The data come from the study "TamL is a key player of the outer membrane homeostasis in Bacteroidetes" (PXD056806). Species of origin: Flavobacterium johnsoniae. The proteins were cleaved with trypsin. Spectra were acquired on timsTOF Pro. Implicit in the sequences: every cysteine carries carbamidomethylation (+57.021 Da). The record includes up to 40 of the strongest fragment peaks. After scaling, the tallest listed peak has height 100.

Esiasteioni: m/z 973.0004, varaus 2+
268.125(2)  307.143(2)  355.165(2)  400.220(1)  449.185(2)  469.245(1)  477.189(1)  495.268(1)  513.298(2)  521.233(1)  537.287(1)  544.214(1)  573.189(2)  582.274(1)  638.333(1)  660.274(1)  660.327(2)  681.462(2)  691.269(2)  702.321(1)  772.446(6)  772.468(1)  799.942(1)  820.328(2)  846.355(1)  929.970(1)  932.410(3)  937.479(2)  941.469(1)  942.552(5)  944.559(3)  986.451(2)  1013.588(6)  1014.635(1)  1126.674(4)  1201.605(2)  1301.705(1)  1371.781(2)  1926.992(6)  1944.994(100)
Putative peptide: ASGMTQDQLAGILFHSLR, probability 0.90
Mods: none
Molecular formula: C84H137N25O26S
Theoretical neutral mass: 1943.9887 Da
Matched intensity: 72%
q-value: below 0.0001
From protein: Glyoxylase, beta-lactamase superfamily II (SAMN05444388_102452, A0A1M5JAZ9)
Position in protein: 149-166
Observed mass: 1943.986 Da
Order not fixed by the main ion series: S2-M4, T5-D7, G11-I12, L13-R18
Assignments: y6 = 772.446 | y8 +GI = 942.552 | y9 +A = 1013.588 | y10 +L = 1126.674 | y14^2 = 799.942 | y17^2 +SGM = 937.479 | b7 = 691.269 | b9 +QL = 932.410 | y4-NH3 = 495.268 | prec = 1944.994